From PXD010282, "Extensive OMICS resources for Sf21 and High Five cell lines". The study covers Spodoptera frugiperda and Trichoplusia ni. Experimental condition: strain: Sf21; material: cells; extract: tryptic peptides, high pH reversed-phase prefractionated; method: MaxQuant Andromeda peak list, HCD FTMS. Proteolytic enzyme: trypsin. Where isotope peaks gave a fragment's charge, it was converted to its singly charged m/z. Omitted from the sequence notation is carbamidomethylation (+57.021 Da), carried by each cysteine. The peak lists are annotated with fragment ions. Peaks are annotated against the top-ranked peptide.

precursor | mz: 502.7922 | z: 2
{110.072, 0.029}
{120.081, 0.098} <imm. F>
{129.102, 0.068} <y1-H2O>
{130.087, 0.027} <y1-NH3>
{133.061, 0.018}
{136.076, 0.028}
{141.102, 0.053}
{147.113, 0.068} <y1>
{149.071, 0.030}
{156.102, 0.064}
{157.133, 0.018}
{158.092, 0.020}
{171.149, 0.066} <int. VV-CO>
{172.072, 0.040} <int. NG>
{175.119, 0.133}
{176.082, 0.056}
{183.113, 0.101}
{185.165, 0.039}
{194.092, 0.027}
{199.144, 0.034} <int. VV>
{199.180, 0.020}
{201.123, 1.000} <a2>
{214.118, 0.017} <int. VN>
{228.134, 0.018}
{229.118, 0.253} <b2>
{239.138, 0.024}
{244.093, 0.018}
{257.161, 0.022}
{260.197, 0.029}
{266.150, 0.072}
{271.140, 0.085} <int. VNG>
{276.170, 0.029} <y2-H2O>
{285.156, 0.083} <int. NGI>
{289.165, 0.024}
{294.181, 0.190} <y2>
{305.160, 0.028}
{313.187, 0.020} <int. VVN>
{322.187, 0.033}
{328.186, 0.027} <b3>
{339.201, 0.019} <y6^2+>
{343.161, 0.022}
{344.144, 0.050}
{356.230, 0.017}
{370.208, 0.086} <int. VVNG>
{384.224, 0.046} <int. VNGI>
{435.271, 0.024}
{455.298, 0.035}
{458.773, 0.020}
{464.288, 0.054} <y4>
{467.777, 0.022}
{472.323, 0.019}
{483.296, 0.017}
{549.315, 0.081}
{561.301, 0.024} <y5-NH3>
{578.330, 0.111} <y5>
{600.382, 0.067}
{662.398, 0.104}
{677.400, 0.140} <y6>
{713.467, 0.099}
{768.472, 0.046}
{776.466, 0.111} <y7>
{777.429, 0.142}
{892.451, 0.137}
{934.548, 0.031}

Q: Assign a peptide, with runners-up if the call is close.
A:
  DIVVNGIFK - 99%

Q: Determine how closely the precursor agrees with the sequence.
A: From the calculated m/z, 502.7924, an error of -0.4 ppm follows.

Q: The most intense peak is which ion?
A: You are looking at a2 at m/z 201.123, which corresponds to the first 2 residues (DI), charge 1+, minus CO.